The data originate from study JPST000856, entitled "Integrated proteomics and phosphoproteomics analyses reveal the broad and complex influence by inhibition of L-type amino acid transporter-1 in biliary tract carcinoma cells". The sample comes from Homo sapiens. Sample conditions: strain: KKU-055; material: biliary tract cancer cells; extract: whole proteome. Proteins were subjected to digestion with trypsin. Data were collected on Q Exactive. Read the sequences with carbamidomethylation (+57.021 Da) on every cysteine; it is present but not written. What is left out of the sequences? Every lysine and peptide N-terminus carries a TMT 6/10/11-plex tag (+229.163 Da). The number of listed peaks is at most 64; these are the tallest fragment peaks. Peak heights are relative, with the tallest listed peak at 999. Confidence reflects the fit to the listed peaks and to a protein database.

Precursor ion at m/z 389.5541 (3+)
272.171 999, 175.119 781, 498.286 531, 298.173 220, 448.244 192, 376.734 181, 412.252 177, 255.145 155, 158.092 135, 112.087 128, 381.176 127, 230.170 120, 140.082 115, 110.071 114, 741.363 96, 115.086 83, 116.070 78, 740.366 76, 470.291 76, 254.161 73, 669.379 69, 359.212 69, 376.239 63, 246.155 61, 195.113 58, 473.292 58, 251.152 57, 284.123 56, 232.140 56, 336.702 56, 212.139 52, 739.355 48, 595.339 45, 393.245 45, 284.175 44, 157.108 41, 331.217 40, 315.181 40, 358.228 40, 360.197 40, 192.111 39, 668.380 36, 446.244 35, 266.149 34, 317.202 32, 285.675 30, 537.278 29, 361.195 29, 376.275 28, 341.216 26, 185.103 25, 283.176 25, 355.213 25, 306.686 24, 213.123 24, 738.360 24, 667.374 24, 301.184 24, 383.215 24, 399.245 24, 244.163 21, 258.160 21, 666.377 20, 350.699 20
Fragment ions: y1 = 175.12, y2 = 272.17, b1 = 359.21, b2++ = 258.16, b3++ = 306.69, b4++ = 355.21, b6++ = 448.24, y1-H2O = 157.11, y1-NH3 = 158.09, y2-H2O = 254.16, y2-NH3 = 255.15, y5-H2O = 537.28, b2-NH3 = 498.29, b3-NH3 = 595.34, b3-NH3++ = 298.17, a1 = 331.22, internal PP = 195.11, internal PPA = 266.15, internal PAD = 284.12, internal PPAD = 381.18, immonium R-NH3 = 112.09, intact tag = 230.17
What it could be: {"ERPPADPR": "confident"}
Modified residues: only the fixed ones
Elemental formula: C47[13C]4H84N15[15N]O15
Mass error: -0.2 ppm
Explained intensity: 64%
Cleavages seen: 6 of 7
Source protein: Lipolysis-stimulated lipoprotein receptor (LSR, Q86X29)
Organism: Homo sapiens
Precursor neutral mass: 1165.640 Da
Order not shown by the fragments: A5-D6